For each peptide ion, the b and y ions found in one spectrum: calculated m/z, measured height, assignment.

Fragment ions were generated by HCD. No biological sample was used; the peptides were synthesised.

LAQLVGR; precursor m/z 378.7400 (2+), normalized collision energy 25
175.119   4 = y1
185.128   35 = b2
232.140   28 = y2
286.679   9 = y5^2
313.187   20 = b3
322.198   3 = y6^2
331.209   37 = y3
426.271   3 = b4
444.293   67 = y4
572.352   100 = y5
643.389   56 = y6

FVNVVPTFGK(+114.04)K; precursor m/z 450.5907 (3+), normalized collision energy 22
247.144   35 = b2
297.174   6 = y4^2
361.187   21 = b3
389.251   3 = y2
396.224   65 = y6^2
445.758   19 = y7^2
446.272   21 = y3
460.255   46 = b4
495.293   3 = y8^2
552.314   7 = y9^2
559.324   18 = b5
593.341   27 = y4
601.848   2 = y10^2
656.377   2 = b6
694.388   13 = y5
757.424   2 = b7
791.441   100 = y6
890.509   11 = y7
989.578   2 = y8

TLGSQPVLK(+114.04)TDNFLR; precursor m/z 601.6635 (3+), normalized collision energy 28
175.119   6 = y1
215.139   33 = b2
272.160   5 = b3
288.203   3 = y2
359.193   2 = b4
435.271   3 = y3
487.251   6 = b5
504.267   10 = y7^2
549.314   10 = y4
560.809   15 = y8^2
584.304   1 = b6
610.343   2 = y9^2
658.870   100 = y10^2
664.341   13 = y5
683.372   3 = b7
722.899   4 = y11^2
765.389   36 = y6
794.926   63 = y13^2
796.456   2 = b8
851.468   4 = y14^2
1007.527   19 = y7
1120.611   18 = y8
1219.679   3 = y9
1316.732   22 = y10

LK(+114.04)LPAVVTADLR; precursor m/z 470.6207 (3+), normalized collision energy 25
175.119   2 = y1
283.687   1 = b4^2
288.161   11 = y5^2
288.203   28 = y2
319.205   2 = b5^2
337.695   9 = y6^2
356.229   3 = b2
368.739   6 = b6^2
403.230   15 = y3
418.274   3 = b7^2
468.797   6 = b8^2
469.313   8 = b3
471.274   6 = y9^2
474.267   31 = y4
575.315   100 = y5
637.403   45 = b5
674.383   38 = y6
736.472   81 = b6
773.452   3 = y7
835.540   12 = b7

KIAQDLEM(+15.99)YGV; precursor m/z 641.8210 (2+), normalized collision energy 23
118.086   8 = y1
175.108   33 = y2
242.186   5 = b2
313.223   7 = b3
338.171   39 = y3
399.721   5 = b7^2
441.282   8 = b4
473.239   38 = b8^2
485.206   16 = y4
554.771   11 = b9^2
556.309   8 = b5
583.282   32 = b10^2
614.249   7 = y5
669.393   19 = b6
727.333   4 = y6
798.436   27 = b7
842.360   3 = y7
945.471   100 = b8
970.419   5 = y8
1041.456   5 = y9
1108.534   48 = b9
1165.556   21 = b10

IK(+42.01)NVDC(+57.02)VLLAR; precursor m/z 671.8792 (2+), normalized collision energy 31
175.119   6 = y1
246.156   9 = y2
284.197   37 = b2
359.240   9 = y3
398.240   16 = b3
472.324   8 = y4
497.308   4 = b4
571.393   5 = y5
612.335   1 = b5
615.337   9 = y10^2
731.423   19 = y6
846.450   40 = y7
871.434   2 = b7
945.519   25 = y8
984.518   1 = b8
1059.562   100 = y9
1229.667   6 = y10

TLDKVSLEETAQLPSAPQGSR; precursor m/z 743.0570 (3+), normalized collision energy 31
175.119   2 = y1
215.139   7 = b2
272.646   2 = y5^2
319.172   2 = y3
330.166   2 = b3
400.206   17 = y8^2
447.231   1 = y4
456.749   2 = y9^2
458.261   1 = b4
508.269   2 = b9^2
544.284   14 = y5
557.329   5 = b5
558.793   4 = b10^2
594.311   2 = b11^2
615.321   5 = y6
644.361   3 = b6
702.353   9 = y7
714.883   2 = b13^2
757.445   3 = b7
799.406   100 = y8
885.455   1 = y17^2
886.488   5 = b8
912.490   9 = y9
1015.531   5 = b9
1040.548   5 = y10
1111.585   1 = y11
1116.578   2 = b10
1187.615   3 = b11
1315.674   4 = b12
1428.758   1 = b13

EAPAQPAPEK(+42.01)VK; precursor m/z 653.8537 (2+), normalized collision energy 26
147.113   1 = y1
201.087   2 = b2
369.177   3 = b4
405.740   2 = y7^2
416.287   1 = y3
469.769   4 = y8^2
497.235   11 = b5
553.814   77 = y10^2
589.332   2 = y11^2
642.382   12 = y5
713.419   3 = y6
810.472   100 = y7
938.531   3 = y8
1009.568   3 = y9
1106.620   3 = y10

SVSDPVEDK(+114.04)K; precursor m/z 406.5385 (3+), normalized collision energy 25
147.113   1 = y1
187.108   18 = b2
274.140   1 = b3
389.167   7 = b4
389.251   14 = y2
415.224   100 = y6^2
472.738   4 = y7^2
486.219   14 = b5
504.278   11 = y3
516.254   5 = y8^2
585.288   2 = b6
633.320   40 = y4
732.389   7 = y5
829.441   14 = y6